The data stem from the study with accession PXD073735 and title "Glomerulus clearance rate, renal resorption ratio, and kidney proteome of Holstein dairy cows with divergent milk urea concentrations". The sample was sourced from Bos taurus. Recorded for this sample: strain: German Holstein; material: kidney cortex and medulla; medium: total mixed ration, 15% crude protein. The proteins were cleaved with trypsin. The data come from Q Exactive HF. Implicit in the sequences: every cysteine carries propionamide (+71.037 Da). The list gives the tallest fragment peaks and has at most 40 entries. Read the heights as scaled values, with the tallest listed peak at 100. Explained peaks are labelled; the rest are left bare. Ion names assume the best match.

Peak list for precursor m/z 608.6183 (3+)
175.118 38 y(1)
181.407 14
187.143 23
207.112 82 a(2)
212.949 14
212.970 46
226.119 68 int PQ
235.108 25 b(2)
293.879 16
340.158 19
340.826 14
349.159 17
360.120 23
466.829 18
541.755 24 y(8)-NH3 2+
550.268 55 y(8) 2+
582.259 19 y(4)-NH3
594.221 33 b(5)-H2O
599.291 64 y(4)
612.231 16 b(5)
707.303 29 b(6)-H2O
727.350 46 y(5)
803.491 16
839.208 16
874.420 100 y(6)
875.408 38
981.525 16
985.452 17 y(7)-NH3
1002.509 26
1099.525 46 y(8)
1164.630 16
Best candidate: SFEM(+15.99)TIPQFQNFYR
Certainty: 0.99
PTMs: oxidation on M4; Precursor mass error: -1.0 ppm; Matched intensity: 67%; Backbone bonds with an ion: 7 of 13; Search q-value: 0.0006; Neutral mass: 1822.833 Da; Stretches of unproven order: S1-F2, E3-T5, P7-Q8, N11-Y13